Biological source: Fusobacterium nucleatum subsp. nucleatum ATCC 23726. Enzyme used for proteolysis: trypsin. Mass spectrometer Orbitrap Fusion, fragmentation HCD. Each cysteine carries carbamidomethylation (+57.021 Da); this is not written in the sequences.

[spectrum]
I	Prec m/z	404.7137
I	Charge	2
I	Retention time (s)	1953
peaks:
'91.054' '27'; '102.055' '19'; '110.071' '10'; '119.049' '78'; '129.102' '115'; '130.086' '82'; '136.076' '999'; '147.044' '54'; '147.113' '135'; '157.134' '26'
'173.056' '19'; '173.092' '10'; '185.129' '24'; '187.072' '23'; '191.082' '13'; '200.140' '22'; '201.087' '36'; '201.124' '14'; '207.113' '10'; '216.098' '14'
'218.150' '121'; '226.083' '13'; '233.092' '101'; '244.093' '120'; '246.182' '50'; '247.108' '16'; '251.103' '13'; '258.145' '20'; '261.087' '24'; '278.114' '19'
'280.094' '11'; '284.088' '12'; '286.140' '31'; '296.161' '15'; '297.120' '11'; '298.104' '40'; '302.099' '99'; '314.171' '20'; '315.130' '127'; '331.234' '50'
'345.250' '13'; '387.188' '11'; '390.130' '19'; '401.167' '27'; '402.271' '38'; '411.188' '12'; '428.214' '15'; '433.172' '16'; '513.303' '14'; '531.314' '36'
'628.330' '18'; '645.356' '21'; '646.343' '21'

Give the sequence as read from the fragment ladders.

For the precursor at m/z 404.7137 in charge state 2+, the neutral mass is 807.413 Da.

Here is the y series, read from the C-terminus and starting from water plus a proton (19.018):
y1 147.113: +128.095 = K
y2 218.150: +71.037 = A
y3 331.234: +113.084 = L/I
y4 402.271: +71.037 = A
y5 531.314: +129.043 = E
y6 645.356: +114.042 = N
Interval from the last y ion to the full peptide (MH+): 163.06 = Y

The peptide that matches is YNEALAK, with a calculated mass of 807.413 Da. The masses do not tell L from I, so that choice is not read from the ladders.

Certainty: high, 99%
Assigned peaks: E immonium (102.055), y1-H2O (129.102), y1-NH3 (130.086), Y immonium (136.076), y1 (147.113), int. AL-CO (157.134), int. EA-CO (173.092), int. AL (185.129), y2-H2O (200.140), int. EA (201.087), y2-NH3 (201.124), int. NE-CO (216.098), y2 (218.150), int. NE-H2O (226.083), int. NE (244.093), b2-NH3 (261.087), b2 (278.114), int. EAL-H2O (296.161), int. NEA-H2O (297.120), int. EAL (314.171), int. NEA (315.130), y3 (331.234), b3-NH3 (390.130), y4 (402.271), int. NEAL (428.214), y5-H2O (513.303), y5 (531.314), y6-NH3 (628.330), y6 (645.356)